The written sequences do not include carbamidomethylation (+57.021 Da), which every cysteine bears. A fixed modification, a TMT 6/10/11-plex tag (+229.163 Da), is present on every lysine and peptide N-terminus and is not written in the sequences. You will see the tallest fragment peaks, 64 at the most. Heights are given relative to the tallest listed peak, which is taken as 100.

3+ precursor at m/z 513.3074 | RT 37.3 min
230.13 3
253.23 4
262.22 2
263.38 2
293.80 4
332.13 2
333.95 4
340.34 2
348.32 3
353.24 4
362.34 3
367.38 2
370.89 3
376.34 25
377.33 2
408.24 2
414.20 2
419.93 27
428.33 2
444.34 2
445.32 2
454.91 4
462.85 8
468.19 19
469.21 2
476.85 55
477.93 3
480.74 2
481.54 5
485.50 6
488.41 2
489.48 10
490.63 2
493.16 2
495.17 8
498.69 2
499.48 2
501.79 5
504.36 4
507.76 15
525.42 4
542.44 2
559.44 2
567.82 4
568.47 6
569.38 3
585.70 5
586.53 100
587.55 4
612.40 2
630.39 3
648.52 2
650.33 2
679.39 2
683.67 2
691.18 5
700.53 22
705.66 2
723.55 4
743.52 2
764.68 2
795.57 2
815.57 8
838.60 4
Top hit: ALATHDNPLK
ID confidence: very strong
PTMs: only the fixed ones
Formula: C63[13C]8H118N16[15N]2O19
Matched intensity: 64%
Bonds covered: 5 of 9
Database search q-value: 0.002
Taxon: Mus musculus
Termini: one end was not made by the enzyme
Identified fragments: 376.34 is y1+ +K | 489.48 is y2+ +L | 700.53 is y4+ +NP | 815.57 is y5+ +D | 485.50 is b3+ +ALA | 723.55 is b5+ +TH | 362.34 is b5++ | 838.60 is b6+ +D | 419.93 is b6++ | 525.42 is b8++ +NP | 476.85 is y6++ or b7++ | 586.53 is y3+ or b4+ | 507.76 is precursor-H2O+++ | 377.33 is y1+ isotope | 490.63 is y2+ isotope

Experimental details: Sample species: Mus musculus. Sample conditions: strain: Diversity Outbred; material: heart; mixed in run: 10 mice of ages 6, 12 and 18 months, both sexes. The proteins underwent trypsin digestion. Spectra were recorded on Orbitrap Fusion using CID fragmentation. Expect fragment mass errors of up to 0.5 m/z.